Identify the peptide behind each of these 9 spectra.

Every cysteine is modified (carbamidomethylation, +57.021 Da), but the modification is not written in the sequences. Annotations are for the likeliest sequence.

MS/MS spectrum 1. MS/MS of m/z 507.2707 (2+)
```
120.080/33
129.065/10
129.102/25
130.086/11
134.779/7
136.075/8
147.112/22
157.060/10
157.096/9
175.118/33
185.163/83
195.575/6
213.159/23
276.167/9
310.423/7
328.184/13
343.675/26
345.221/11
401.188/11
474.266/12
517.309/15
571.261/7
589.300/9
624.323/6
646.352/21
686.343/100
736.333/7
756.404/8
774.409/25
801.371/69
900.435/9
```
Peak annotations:
- y1, 175.118
- y3, 345.221
- y4, 474.266
- y6, 686.343
- y6++, 343.675
- y7, 801.371
- y7++, 401.188
- y8, 900.435
- b2, 213.159
- b3, 328.184
- a2, 185.163
Ranked matches:
#1 LVDPDEVAR	highly likely
Share of listed intensity explained: 61% | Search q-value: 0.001 | Measured neutral mass: 1012.527 Da

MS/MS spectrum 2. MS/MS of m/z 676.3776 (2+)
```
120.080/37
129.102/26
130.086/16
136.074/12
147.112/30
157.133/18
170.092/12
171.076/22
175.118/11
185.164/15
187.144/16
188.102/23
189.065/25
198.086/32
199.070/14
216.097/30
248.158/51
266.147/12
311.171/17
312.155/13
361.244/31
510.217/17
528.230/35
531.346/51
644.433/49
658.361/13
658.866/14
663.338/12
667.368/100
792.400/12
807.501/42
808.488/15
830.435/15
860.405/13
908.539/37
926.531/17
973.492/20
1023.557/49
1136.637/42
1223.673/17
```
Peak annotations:
- y1, 147.112
- y2, 248.158
- y3, 361.244
- y5, 531.346
- y6, 644.433
- y7, 807.501
- y8, 908.539
- y9, 1023.557
- y10, 1136.637
- y11, 1223.673
- b2, 216.097
- y1-H2O, 129.102
- y1-NH3, 130.086
- b2-H2O, 198.086
- b2-NH3, 199.070
- b3-H2O, 311.171
- b3-NH3, 312.155
- b5-NH3, 528.230
- b8-H2O, 860.405
- b9-H2O, 973.492
- a2, 188.102
- p-H2O++, 667.368
- Y immonium, 136.074
Ranked matches:
#1 QSLDTYIGLLTK	almost certain
Share of listed intensity explained: 73% | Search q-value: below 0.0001 | Measured neutral mass: 1350.741 Da

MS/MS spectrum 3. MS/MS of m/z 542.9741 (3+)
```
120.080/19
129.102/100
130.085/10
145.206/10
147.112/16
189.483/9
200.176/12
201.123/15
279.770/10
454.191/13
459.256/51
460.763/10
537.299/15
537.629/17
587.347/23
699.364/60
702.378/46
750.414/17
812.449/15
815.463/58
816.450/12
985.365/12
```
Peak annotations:
- y1, 147.112
- y4, 459.256
- y5, 587.347
- y6, 702.378
- y7, 815.463
- b6, 699.364
- b7, 812.449
- y1-H2O, 129.102
- y1-NH3, 130.085
- a2, 200.176
- p-NH3+++, 537.299
- p-NH3+++ 13C, 537.629
Ranked matches:
#1 KVELNDILDKPSQK	highly likely
Share of listed intensity explained: 77% | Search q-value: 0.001 | Measured neutral mass: 1625.900 Da

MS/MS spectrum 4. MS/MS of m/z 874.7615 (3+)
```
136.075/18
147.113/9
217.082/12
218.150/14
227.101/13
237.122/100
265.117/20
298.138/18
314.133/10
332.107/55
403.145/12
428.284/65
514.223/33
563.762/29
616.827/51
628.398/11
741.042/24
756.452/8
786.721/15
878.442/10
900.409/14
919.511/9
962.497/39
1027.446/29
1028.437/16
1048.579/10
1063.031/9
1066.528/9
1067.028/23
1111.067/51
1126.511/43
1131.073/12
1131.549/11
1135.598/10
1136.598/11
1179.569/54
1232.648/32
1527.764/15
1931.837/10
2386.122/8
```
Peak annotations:
- y1, 147.113
- y2, 218.150
- y4, 428.284
- y6, 628.398
- y7, 756.452
- y8, 919.511
- y9, 1048.579
- y10, 1135.598
- y11, 1232.648
- y11++, 616.827
- y16++, 878.442
- y19++, 1066.528
- y21++, 1179.569
- y21+++, 786.721
- b2, 265.117
- a2, 237.122
- internal-SE, 217.082
- internal-PE, 227.101
- internal-PSE, 314.133
- Y immonium, 136.075
- y19++ 13C, 1067.028
- y10 13C, 1136.598
Ranked matches:
#1 TYPEGYRPPDDVPSEYQSIPLAK	almost certain
Share of listed intensity explained: 55% | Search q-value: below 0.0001 | Measured neutral mass: 2621.263 Da

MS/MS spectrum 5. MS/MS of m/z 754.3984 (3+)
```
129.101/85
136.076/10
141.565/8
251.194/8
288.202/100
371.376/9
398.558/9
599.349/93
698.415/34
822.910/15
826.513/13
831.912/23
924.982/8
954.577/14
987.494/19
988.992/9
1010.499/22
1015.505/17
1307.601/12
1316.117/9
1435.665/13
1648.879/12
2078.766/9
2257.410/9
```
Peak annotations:
- y2, 288.202
- y5, 599.349
- y6, 698.415
- y7, 826.513
- y8, 954.577
- y18++, 1010.499
- b10, 1015.505
- b12, 1307.601
- b13, 1435.665
- b15++, 831.912
- b18++, 987.494
- b15-H2O++, 822.910
- Y immonium, 136.076
Ranked matches:
#1 KIGDIQSSADYEQKVPVDIR	highly likely
Share of listed intensity explained: 69% | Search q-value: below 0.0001 | Measured neutral mass: 2260.173 Da

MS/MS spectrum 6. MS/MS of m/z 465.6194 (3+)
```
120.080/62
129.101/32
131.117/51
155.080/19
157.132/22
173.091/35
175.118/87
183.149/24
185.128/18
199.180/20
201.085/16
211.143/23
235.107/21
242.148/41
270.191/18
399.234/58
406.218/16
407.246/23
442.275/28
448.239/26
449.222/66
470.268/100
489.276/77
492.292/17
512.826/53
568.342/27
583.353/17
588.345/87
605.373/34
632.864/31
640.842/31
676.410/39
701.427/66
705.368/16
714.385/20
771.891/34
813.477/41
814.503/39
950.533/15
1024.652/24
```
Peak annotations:
- y1, 175.118
- y4, 489.276
- y5, 588.345
- y6, 701.427
- y7, 814.503
- y9, 1024.652
- y9++, 512.826
- b2, 242.148
- y10-H2O++, 568.342
- y11-NH3++, 632.864
Ranked matches:
#1 LQEPLLLVGKER	highly likely
Share of listed intensity explained: 36% | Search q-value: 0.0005 | Measured neutral mass: 1393.836 Da

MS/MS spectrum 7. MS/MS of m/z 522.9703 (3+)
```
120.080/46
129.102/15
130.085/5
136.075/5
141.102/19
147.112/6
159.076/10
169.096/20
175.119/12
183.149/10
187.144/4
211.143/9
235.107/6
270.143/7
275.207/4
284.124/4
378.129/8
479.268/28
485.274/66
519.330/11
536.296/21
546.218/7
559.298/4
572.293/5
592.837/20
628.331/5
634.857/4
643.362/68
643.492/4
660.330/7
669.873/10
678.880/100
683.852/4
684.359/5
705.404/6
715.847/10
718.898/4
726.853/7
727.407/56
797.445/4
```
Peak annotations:
- y1, 175.119
- y9++, 536.296
- y10++, 592.837
- y11++, 643.362
- y12++, 678.880
- y13++, 727.407
- y13+++, 485.274
- b2, 211.143
- y12-H2O++, 669.873
- y13-NH3++, 718.898
- a2, 183.149
- internal-PA-CO, 141.102
- internal-PA, 169.096
- internal-PAT, 270.143
Ranked matches:
#1 LPATISQVRPVTER	highly likely
Share of listed intensity explained: 65% | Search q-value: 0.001 | Measured neutral mass: 1565.889 Da

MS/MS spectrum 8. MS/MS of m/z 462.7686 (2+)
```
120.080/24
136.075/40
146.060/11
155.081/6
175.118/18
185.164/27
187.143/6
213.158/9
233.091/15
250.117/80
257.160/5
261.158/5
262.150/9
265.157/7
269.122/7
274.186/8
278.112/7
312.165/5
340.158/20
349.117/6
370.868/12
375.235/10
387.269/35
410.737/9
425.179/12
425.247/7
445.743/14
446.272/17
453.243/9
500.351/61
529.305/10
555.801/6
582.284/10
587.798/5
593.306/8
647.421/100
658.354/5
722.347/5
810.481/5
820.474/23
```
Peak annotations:
- y1, 175.118
- y2, 274.186
- y3, 387.269
- y4, 500.351
- y5, 647.421
- y6, 810.481
- b2, 278.112
- b3, 425.179
- y2-NH3, 257.160
- a2, 250.117
- internal-IV-CO, 185.164
- internal-IV, 213.158
- internal-FI, 261.158
- F immonium, 120.080
- Y immonium, 136.075
Ranked matches:
#1 NYFIIVR	almost certain
Share of listed intensity explained: 65% | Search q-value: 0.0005 | Measured neutral mass: 923.523 Da

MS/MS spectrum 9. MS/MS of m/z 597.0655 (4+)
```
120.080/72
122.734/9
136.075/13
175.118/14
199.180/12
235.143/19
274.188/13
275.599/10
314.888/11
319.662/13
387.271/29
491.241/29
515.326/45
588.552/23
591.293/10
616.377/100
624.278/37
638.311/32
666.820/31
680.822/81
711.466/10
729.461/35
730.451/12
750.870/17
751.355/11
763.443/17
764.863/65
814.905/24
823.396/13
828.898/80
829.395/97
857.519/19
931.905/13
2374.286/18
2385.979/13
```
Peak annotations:
- y1, 175.118
- y2, 274.188
- y3, 387.271
- y4, 515.326
- y5, 616.377
- y6, 729.461
- y7, 857.519
- b9++, 624.278
- b10++, 680.822
- b12++, 764.863
- b13++, 828.898
- F immonium, 120.080
- b13++ 13C, 829.395
Ranked matches:
#1 FRDEWNRENLPAQLTQIVR	almost certain
Share of listed intensity explained: 65% | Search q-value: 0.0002 | Measured neutral mass: 2384.233 Da

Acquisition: The sample is from Caenorhabditis elegans. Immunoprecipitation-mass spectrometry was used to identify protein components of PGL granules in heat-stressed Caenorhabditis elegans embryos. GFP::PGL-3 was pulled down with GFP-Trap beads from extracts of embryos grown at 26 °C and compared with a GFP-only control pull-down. Recorded for this sample: material: embryos; treatment: heat stress (26 °C); extract: GFP-Trap immunoprecipitation. Proteins were digested with trypsin. Mass spectrometer Orbitrap Exploris 480, fragmentation HCD.